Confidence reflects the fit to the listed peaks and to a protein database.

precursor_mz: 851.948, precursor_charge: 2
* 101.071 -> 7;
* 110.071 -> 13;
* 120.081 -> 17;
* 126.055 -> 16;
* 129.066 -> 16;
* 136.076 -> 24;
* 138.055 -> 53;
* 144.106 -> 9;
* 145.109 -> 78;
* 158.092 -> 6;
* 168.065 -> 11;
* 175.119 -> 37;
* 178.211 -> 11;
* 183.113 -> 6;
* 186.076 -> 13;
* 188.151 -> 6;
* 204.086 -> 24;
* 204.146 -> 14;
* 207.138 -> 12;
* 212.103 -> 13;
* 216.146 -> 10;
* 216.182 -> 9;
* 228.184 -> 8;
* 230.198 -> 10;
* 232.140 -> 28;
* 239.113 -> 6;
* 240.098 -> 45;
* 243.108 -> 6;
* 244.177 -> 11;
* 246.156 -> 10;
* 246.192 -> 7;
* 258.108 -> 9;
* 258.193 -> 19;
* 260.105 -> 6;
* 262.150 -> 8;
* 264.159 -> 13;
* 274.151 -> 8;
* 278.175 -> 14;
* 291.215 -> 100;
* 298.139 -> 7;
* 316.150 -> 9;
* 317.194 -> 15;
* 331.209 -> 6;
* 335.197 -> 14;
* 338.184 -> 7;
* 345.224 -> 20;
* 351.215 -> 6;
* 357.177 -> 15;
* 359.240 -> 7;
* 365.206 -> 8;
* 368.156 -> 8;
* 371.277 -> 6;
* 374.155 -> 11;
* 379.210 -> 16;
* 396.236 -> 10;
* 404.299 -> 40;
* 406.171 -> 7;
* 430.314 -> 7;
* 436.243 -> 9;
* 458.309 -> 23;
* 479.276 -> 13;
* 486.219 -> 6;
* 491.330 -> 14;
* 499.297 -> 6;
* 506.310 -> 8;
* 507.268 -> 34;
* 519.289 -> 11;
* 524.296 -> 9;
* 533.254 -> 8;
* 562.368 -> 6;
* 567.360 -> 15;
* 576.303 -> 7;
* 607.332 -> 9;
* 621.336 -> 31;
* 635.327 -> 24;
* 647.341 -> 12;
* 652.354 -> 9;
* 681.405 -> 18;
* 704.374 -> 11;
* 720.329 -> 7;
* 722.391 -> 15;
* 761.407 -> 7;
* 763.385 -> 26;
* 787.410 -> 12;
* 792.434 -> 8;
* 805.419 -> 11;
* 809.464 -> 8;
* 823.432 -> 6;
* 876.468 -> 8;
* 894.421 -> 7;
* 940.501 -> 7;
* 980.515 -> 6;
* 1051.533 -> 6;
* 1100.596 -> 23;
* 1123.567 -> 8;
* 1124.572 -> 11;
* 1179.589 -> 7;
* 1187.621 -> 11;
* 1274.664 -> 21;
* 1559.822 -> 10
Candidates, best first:
  (+144.10)-SFQQQMQNYLK(+144.10) (prob. 99%)
Formula: C70[13C]6H119N19[15N]2O21S
Calculated monoisotopic mass: 1701.8752 Da
Share of listed intensity explained: 36%
Protein: CD63 antigen (Cd63, P41731)
Residues whose order the peaks leave open: none
Peak assignments: 291.215 is y1, 145.109 is tag ion, 404.299 is y2, 507.268 is b3, 232.140 is b1, 763.385 is b5, 136.076 is imm Y, 635.327 is b4, 681.405 is y4, 120.081 is imm F, 379.210 is b2, 567.360 is y3, 204.146 is a1, 479.276 is a3, 607.332 is a4, 809.464 is y5, 792.434 is y5-NH3, 1179.589 is y8-NH3, 101.071 is imm Q, 406.171 is int QNY, 940.501 is y6, 894.421 is b6, 1051.533 is y7-NH3, 351.215 is a2

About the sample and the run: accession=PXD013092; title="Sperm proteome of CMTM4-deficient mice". The sample was obtained from Mus musculus. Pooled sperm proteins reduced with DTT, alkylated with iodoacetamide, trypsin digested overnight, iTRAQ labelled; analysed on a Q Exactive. Sample conditions: material: sperm; itraq mix: Cmtm4 knockout and wild type. The sample was digested using trypsin. What were the spectra measured on? Q Exactive.